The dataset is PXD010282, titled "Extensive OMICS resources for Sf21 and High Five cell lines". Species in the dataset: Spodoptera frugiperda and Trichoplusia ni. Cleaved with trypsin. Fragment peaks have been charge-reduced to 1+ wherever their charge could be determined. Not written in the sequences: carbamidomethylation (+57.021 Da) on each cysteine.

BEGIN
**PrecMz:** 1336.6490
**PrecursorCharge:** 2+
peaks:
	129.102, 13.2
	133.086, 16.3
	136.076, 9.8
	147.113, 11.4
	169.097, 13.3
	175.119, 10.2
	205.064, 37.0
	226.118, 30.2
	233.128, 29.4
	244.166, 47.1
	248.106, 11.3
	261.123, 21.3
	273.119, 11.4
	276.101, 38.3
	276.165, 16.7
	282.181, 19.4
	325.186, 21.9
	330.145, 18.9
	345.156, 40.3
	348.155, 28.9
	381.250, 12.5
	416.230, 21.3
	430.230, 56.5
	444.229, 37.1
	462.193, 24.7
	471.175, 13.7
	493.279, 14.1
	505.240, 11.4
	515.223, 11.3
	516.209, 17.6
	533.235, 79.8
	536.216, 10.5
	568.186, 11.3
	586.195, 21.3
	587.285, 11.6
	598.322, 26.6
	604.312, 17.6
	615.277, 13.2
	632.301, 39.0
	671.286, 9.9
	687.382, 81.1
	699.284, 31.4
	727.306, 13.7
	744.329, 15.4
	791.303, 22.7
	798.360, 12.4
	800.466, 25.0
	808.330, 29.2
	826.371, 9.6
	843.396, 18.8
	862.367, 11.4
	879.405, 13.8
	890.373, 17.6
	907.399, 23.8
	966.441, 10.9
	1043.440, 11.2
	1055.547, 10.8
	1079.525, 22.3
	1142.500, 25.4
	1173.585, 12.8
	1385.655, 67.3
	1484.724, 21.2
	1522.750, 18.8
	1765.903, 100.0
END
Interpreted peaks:
y1+ +K 147.113
y2+ +P 244.166
y6+ 687.382
y7+ +L 800.466
y10+ +EED 1173.585
y12+ +PD 1385.655
y13+ +V 1484.724
y16+ +PAI 1765.903
b2+ +M[Oxidation]G 205.064
b3+ +A 276.101
b5+ +PY 536.216
b8+ +SNA 808.330
b9+ +V 907.399
y1-H2O+ 129.102
b8-CH4SO+ 744.329
b8-NH3+ 791.303
b9-CH4SO+ 843.396
b9-NH3+ 890.373
a3+ 248.106
a9+ 879.405
int GAP 226.118
int SNA 273.119
int PAI 282.181
int PYS-H2O 330.145
int PGW[Trp->Kynurenin] 345.156
int PYS 348.155
int VPAI 381.250
int PDEE 471.175
int PYSNA 533.235
int PDEED 586.195
int PYSNAV 632.301
int PDEEDL 699.284
Y immonium 136.076
Call: M[Oxidation]GAPYSNAVPAIVPDEEDLPGW[Trp->Kynurenin]VPK [good, 85%]
Calculated mass: 2671.2840 Da
Precursor error: -0.2 ppm
Explained intensity: 64%
Bond coverage: 12 of 24
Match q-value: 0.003
Neutral mass: 2671.283 Da
Residues the ladder does not order: M1-G2, P4-Y5, S6-A8, P10-I12, P14-D15, E16-D18, P20-V23